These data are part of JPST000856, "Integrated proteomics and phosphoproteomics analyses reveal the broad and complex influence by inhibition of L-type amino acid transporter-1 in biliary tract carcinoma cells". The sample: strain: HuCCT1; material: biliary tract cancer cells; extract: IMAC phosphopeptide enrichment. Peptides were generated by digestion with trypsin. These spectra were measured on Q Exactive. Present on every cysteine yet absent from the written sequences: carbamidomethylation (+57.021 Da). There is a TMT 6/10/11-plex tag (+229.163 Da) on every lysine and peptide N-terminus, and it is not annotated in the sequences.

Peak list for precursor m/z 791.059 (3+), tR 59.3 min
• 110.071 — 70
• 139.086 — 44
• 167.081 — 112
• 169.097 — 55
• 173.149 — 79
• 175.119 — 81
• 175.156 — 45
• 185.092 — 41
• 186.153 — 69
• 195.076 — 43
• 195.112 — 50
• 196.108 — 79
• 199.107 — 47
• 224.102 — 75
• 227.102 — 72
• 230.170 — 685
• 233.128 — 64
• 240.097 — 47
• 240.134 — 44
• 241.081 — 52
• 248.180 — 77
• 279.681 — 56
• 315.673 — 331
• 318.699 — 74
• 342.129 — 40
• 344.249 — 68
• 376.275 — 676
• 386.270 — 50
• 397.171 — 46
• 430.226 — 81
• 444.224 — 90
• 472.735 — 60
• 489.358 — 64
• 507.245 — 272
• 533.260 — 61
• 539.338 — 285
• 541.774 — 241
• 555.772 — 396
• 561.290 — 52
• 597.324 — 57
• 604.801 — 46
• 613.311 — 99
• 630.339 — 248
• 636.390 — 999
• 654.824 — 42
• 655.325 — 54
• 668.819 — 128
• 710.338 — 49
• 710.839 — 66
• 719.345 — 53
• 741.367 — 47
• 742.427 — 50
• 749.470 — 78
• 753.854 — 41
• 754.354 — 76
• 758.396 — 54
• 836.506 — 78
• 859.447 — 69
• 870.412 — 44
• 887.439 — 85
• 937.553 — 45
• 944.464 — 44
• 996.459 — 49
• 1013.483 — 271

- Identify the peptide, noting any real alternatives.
  REDQEGS[+79.9663]PPETSLPYK - high, 99%

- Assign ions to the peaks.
    195.112 int PP
  199.107 int PE-CO
  227.102 int PE
  230.170 tag ion
  315.673 b3++
  318.699 y3++
  376.275 y1
  386.270 b1
  444.224 b5++
  472.735 b6++
  507.245 b7-H3PO4++
  539.338 y2
  555.772 b8-H3PO4++
  613.311 b3-NH3
  630.339 b3
  636.390 y3
  668.819 b10-H3PO4++
  719.345 b11-H3PO4++
  741.367 b4-NH3
  749.470 y4
  758.396 b4
  836.506 y5
  859.447 a5
  870.412 b5-NH3
  887.439 b5
  937.553 y6
  944.464 b6
  1013.483 b7-H3PO4

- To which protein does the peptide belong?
  Myb-related protein B (MYBL2, P10244), residues 276 to 291.

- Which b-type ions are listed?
  b1, b3, b4, b5 and b6.